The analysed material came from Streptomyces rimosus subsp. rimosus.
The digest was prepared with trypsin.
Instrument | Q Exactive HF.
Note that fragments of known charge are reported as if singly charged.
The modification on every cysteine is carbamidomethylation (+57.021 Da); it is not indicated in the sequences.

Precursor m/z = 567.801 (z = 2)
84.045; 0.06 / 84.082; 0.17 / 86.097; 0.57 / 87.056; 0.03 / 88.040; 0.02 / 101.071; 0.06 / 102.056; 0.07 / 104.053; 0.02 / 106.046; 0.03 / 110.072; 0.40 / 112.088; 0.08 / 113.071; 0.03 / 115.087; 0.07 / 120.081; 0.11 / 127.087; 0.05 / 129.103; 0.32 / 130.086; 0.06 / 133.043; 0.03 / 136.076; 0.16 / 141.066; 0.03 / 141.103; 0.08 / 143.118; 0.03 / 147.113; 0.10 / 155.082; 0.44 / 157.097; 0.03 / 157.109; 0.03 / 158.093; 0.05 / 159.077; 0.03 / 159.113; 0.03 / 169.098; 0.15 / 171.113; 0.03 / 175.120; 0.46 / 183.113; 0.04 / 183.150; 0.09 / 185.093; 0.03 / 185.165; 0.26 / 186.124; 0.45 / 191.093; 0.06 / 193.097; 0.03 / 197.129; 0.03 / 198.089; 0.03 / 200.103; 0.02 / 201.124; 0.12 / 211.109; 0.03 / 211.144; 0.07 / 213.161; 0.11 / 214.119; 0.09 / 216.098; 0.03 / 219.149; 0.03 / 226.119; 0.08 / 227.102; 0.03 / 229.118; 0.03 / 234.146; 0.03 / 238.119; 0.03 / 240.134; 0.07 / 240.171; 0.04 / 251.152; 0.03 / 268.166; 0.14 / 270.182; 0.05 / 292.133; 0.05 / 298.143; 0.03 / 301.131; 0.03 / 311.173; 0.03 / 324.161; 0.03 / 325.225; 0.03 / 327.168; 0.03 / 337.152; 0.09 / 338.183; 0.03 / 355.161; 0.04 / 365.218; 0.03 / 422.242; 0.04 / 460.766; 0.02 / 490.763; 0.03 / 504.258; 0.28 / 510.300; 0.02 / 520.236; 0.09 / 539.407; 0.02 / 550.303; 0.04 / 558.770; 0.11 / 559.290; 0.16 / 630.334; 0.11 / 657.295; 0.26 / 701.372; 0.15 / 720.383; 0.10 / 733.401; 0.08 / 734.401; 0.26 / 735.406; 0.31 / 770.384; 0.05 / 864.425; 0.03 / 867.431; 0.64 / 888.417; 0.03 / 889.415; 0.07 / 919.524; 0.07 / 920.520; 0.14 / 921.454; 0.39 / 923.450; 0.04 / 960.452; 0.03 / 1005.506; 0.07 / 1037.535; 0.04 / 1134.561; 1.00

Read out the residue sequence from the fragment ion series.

The precursor has m/z 567.801 and charge 2+, which gives a neutral mass of 1133.587 Da.

y-ion series, C-terminus onward, starting at 19.018 (water plus a proton):
y1 175.120: +156.102 = R
y(n) 520.236: +345.116 = an unread stretch
y(n) 657.295: +137.059 = H
y(n) 770.384: +113.089 = L/I
y(n) 867.431: +97.047 = P
y(n) 1037.535: +170.104 = a gap that could be A + V, or G + L/I
Beyond the last y ion, up to the whole peptide (MH+): 97.06 = P

b series, N-terminal residue first, counted from a proton (1.007):
b2 155.082: +154.075 = a gap that could be G + P
b3 268.166: +113.084 = L/I
b4 365.218: +97.052 = P

Across the two ladders, b 155.082 to the complement of y 1037.535: 57.01 = G

Reading, N- to C-terminus: PGLPLH{345.116}R (unresolved stretches are given as masses). L = Leu or Ile.

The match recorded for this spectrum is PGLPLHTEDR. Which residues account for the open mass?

The gap of 345.116 is TED, calculated 345.117.
Whole peptide: calculated 1133.583 Da, measured 1133.587.

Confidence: 99%
Fragment annotation:
- y7, 867.43
- immonium L/I, 86.10
- y1, 175.12
- b2, 155.08
- immonium H, 110.07
- y5, 657.30
- prec-NH3^2+, 559.29
- b3, 268.17
- y4, 520.24
- immonium R-NH3, 112.09
- immonium E, 102.06
- immonium E-H2O, 84.05
- y6, 770.38
- a2, 127.09
- y1-NH3, 158.09
- y9, 1037.54
- a3, 240.17
- y8^2+, 490.76
- y1-H2O, 157.11
- b4, 365.22
- immonium D, 88.04